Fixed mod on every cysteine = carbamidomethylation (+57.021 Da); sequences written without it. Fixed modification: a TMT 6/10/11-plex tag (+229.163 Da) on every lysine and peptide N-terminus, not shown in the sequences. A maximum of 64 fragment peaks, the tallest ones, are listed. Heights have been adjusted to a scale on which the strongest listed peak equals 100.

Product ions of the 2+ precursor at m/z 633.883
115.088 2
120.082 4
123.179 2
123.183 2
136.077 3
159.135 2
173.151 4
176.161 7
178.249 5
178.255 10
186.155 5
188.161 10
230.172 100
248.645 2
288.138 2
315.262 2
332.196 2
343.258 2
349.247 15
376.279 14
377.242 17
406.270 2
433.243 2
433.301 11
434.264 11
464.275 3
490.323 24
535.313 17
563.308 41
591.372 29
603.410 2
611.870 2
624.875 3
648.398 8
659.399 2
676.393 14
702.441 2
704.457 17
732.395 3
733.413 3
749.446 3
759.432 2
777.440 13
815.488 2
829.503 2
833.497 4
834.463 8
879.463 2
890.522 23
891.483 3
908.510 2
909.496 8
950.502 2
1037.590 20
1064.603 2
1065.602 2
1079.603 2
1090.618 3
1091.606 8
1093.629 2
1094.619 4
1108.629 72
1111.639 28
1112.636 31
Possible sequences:
- FGELTGGK (0.99)
Explained intensity: 59% | Bonds covered: 7 of 7 | Species: Desulfitobacterium hafniense
Peak annotations:
ion	m/z
Imm-F	120.082
cleaved tag	230.172
a1	349.247
y1	376.279
b1	377.242
a2	406.270
y2	433.301
b2	434.264
y3	490.323
a3	535.313
b3	563.308
y4	591.372
p-H2O²⁺	624.875
a4	648.398
b4	676.393
y5	704.457
a5	749.446
b5-H2O	759.432
b5	777.440
y6-H2O	815.488
y6	833.497
b6	834.463
y7	890.522
b7	891.483

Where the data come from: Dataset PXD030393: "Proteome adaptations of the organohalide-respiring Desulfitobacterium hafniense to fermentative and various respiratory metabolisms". Derived from Desulfitobacterium hafniense DCB-2. Recorded for this sample: strain: DCB-2; material: cells; extract: OFF-Gel peptide fraction; fraction: 06. Peptides were generated by digestion with trypsin. Acquired on Orbitrap Fusion Lumos with HCD.